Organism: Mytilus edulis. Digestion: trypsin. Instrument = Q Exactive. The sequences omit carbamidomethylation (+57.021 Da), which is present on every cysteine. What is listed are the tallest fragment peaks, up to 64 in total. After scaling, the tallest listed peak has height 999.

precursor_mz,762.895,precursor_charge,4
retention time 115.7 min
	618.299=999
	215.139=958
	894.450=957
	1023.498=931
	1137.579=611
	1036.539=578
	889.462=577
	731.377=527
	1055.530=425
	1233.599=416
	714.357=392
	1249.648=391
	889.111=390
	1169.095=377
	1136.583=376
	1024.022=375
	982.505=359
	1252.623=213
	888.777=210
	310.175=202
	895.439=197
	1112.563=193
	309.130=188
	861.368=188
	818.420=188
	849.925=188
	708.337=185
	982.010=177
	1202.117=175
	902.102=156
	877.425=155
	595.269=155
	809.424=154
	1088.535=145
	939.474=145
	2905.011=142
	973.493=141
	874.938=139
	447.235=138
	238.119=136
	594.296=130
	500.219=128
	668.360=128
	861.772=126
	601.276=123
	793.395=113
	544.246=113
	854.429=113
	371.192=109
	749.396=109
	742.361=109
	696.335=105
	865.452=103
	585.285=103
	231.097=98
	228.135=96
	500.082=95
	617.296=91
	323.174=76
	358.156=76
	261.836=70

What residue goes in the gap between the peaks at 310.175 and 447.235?
Here the gap is 137.060, a match for histidine (H) with its residue mass of 137.059.

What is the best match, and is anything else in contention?
1. TILGPTENIM(ox)TINRNDLLEYIGNHYK, 99%

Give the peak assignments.
b2 = 215.139, int NI = 228.135, int TE = 231.097, int GNH = 309.130, y2 = 310.175, y3 = 447.235, int NRND = 500.219, y4-NH3 = 544.246, y5-NH3 = 601.276, y5 = 618.299, y6-NH3 = 714.357, y6 = 731.377, y14++ = 874.938, y7-NH3 = 877.425, y22+++ = 888.777, y22+++ iso1 = 889.111, y7 = 894.450, y16-NH3++ = 973.493, y16++ = 982.010, y16++ iso1 = 982.505, y8 = 1023.498, y17++ = 1055.530, y9 = 1136.583, y19++ = 1169.095, y20++ = 1233.599, y10 = 1249.648